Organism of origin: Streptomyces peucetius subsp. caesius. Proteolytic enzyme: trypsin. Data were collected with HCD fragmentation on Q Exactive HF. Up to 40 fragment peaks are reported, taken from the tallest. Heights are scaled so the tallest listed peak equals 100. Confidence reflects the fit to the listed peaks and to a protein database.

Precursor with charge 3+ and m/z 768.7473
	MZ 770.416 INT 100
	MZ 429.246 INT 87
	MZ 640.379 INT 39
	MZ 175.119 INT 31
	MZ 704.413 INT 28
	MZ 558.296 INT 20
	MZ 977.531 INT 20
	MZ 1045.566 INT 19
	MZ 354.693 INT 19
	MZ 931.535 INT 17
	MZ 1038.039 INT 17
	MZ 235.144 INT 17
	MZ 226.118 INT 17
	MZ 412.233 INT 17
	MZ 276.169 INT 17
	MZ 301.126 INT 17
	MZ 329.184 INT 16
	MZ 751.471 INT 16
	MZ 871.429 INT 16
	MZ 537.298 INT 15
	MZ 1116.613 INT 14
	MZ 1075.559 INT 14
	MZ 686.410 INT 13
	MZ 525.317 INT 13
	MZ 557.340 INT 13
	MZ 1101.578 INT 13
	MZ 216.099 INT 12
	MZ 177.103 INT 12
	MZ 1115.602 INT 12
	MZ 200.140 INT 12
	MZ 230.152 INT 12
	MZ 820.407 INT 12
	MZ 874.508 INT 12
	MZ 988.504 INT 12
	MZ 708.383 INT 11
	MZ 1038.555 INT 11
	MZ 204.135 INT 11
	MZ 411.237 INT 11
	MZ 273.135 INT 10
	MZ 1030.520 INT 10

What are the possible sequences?
* TKGMERGDLLSANGGIFKPQGK, 99%

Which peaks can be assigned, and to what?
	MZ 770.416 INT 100 n/a
	MZ 429.246 INT 87 y4
	MZ 640.379 INT 39 n/a
	MZ 175.119 INT 31 n/a
	MZ 704.413 INT 28 y6
	MZ 558.296 INT 20 n/a
	MZ 977.531 INT 20 n/a
	MZ 1045.566 INT 19 y10
	MZ 354.693 INT 19 n/a
	MZ 931.535 INT 17 y9
	MZ 1038.039 INT 17 y20^2
	MZ 235.144 INT 17 n/a
	MZ 226.118 INT 17 n/a
	MZ 412.233 INT 17 n/a
	MZ 276.169 INT 17 n/a
	MZ 301.126 INT 17 n/a
	MZ 329.184 INT 16 n/a
	MZ 751.471 INT 16 n/a
	MZ 871.429 INT 16 n/a
	MZ 537.298 INT 15 n/a
	MZ 1116.613 INT 14 y11
	MZ 1075.559 INT 14 n/a
	MZ 686.410 INT 13 n/a
	MZ 525.317 INT 13 n/a
	MZ 557.340 INT 13 y5
	MZ 1101.578 INT 13 b10
	MZ 216.099 INT 12 n/a
	MZ 177.103 INT 12 n/a
	MZ 1115.602 INT 12 n/a
	MZ 200.140 INT 12 n/a
	MZ 230.152 INT 12 b2
	MZ 820.407 INT 12 n/a
	MZ 874.508 INT 12 y8
	MZ 988.504 INT 12 b9
	MZ 708.383 INT 11 n/a
	MZ 1038.555 INT 11 n/a
	MZ 204.135 INT 11 y2
	MZ 411.237 INT 11 y4-H2O
	MZ 273.135 INT 10 n/a
	MZ 1030.520 INT 10 n/a

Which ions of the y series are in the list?
y2, y4, y5, y6, y8, y9, y10, y11 and y20.

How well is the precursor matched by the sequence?
Theoretical m/z 768.7425; mass error +6.3 ppm.

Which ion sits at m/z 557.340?
The ion y5 gives the peak at m/z 557.340; it corresponds to the last 5 residues (KPQGK), charge 1+.

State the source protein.
Malate dehydrogenase (mdh, A0ABY6IAB7), residues 94 to 115.